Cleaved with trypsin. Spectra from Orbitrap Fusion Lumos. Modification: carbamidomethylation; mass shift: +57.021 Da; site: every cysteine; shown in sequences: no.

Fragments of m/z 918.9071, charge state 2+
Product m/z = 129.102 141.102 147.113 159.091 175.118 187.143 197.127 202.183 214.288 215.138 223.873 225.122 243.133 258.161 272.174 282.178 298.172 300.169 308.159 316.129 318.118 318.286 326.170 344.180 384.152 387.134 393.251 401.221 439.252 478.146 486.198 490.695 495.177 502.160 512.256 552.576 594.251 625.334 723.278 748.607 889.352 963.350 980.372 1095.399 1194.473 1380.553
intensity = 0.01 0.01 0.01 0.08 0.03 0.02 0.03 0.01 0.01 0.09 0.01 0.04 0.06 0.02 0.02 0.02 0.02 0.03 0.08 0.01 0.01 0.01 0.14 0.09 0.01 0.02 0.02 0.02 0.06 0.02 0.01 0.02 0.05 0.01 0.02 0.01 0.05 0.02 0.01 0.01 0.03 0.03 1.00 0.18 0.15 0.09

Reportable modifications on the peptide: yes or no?
No, nothing to report.

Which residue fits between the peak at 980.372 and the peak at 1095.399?
The gap comes to 115.027. The residue that fits is aspartate (D), residue mass 115.027.

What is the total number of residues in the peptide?
It contains 14 residues.

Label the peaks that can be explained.
980.372 y7 | 1095.399 y8 | 1194.473 y9 | 326.170 b3-H2O | 1380.553 y10 | 344.180 b3 | 215.138 a2 | 159.091 W immonium | 243.133 b2 | 439.252 b4-H2O | 495.177 y3 | 594.251 y4 | 225.122 b2-H2O | 175.118 y1 | 963.350 y7-NH3 | 300.169 int LW | 490.695 y7^2+ | 387.134 int PCE | 625.334 b5-H2O | 478.146 y3-NH3 | 272.174 int LW-CO | 486.198 int PCEV | 723.278 y5 | 502.160 int DPCE | 318.118 y2-NH3

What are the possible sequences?
ELTLWVDPCEVCCR
Certainty: secure, 99%

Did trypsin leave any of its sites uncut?
None.

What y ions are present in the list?
y1, y3, y4, y5, y7, y8, y9 and y10.

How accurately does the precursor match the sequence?
Referenced to the computed m/z of 918.9075, the error is -0.4 ppm.